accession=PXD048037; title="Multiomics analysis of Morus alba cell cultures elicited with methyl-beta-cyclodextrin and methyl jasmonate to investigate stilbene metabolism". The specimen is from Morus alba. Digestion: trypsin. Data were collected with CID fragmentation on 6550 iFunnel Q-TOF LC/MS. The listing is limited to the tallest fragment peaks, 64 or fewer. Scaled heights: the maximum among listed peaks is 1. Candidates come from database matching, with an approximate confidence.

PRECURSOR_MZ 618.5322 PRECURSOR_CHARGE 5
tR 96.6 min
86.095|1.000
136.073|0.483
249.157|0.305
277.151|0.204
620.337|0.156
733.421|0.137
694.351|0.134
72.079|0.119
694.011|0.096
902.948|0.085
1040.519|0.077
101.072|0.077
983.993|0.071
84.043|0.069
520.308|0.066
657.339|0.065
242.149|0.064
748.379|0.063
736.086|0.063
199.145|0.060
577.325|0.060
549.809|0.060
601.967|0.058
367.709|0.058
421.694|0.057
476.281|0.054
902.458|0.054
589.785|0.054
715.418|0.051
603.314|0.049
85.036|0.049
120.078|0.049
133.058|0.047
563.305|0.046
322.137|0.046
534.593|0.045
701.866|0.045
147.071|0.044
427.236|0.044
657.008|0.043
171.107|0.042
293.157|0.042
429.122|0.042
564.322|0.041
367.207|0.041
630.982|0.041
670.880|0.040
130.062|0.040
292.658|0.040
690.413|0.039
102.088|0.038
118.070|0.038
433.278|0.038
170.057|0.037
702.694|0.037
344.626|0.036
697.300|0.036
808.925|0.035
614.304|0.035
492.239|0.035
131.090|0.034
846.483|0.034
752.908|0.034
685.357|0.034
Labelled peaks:
84.043: immonium Q-NH3
86.095: immonium L/I
120.078: immonium F
136.073: immonium Y
242.149: internal IQ
249.157: a2
277.151: b2
367.207: y7++
476.281: y4
563.305: y5
603.314: y6-NH3
620.337: y6
694.011: b19+++
694.351: b19+++ isotope
715.418: y7-H2O
733.421: y7
748.379: b20+++
846.483: y8
1040.519: b19++
Top candidate: YLGGDSFTLADLHHLPTIQYLLGSSAKK(carb) (very weak, 20%) / YLGGDSFTLADLHHLPTIQYLLGSSAK(carb)K (very weak, 20%)
The fragments leave the site open.
Observed mass: 3087.625 Da